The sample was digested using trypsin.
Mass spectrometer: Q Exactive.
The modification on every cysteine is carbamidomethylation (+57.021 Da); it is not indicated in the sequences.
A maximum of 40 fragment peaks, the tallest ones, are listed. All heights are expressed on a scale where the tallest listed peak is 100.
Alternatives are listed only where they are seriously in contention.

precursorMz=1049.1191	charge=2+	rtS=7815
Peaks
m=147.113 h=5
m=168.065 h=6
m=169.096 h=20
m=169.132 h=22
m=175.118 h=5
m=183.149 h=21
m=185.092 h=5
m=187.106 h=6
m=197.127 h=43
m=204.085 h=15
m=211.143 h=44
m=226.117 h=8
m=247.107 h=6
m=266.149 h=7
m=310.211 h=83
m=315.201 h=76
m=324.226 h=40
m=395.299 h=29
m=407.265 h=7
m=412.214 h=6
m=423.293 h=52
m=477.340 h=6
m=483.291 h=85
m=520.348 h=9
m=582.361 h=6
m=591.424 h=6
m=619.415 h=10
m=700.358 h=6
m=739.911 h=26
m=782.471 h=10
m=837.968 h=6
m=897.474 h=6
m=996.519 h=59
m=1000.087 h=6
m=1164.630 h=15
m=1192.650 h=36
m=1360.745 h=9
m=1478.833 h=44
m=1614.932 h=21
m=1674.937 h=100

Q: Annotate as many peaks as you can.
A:
y1: 147.113
y3: 315.201
y5: 483.291
y6: 582.361
y8: 782.471
y14: 1478.833
y14^2: 739.911
y16: 1674.937
y16^2: 837.968
b2: 197.127
b3: 310.211
b4: 423.293
b5: 520.348
b6: 619.415
b15: 1614.932
a2: 169.132
a4: 395.299
a6: 591.424
int(PA): 169.096
int(PI-28): 183.149
int(PI): 211.143
int(PAP): 266.149
int(PII): 324.226
int(IPVP): 407.265

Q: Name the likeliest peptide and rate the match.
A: VPIIPVPLKDQDSLVPAPAK - 0.99

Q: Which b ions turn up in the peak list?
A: b2, b3, b4, b5, b6 and b15.